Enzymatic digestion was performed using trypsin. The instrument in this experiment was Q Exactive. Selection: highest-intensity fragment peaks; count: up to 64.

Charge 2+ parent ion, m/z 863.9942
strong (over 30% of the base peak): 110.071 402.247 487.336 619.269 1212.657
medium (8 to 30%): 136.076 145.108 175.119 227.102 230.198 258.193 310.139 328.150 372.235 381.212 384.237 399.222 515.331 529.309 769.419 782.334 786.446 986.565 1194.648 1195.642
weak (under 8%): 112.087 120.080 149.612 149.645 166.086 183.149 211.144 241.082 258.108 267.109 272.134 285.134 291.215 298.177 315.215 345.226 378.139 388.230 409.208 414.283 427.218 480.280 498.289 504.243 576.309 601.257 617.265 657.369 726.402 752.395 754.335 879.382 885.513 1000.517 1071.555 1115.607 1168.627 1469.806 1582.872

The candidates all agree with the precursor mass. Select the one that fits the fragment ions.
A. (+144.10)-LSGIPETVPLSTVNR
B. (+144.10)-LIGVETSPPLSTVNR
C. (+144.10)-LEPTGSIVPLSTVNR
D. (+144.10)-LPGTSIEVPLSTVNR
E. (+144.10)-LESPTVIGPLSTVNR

A. Looking at matched b and y ions, we get 13 for A, 6 for B, 7 for C, 7 for D and 6 for E.

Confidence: 0.99
Annotated peaks: imm. R-17 112.087, intact tag 145.108, y1 175.119, int(IP-28) 183.149, int(IP) 211.144, int(PE) 227.102, a1 230.198, b1 258.193, y2-17 272.134, int(TVP) 298.177, int(PET-18) 310.139, int(PET) 328.150, b2 345.226, b3-18 384.237, y3 388.230, int(PLST) 399.222, b3 402.247, int(PETV) 427.218, a4 487.336, int(PLSTV) 498.289, b4 515.331, y5 576.309, y14-18^2+ 726.402, y7-17 769.419, y7 786.446, y8 885.513, y9 986.565, y10 1115.607, y11-18 1194.648, y11-17 1195.642, y11 1212.657, y14 1469.806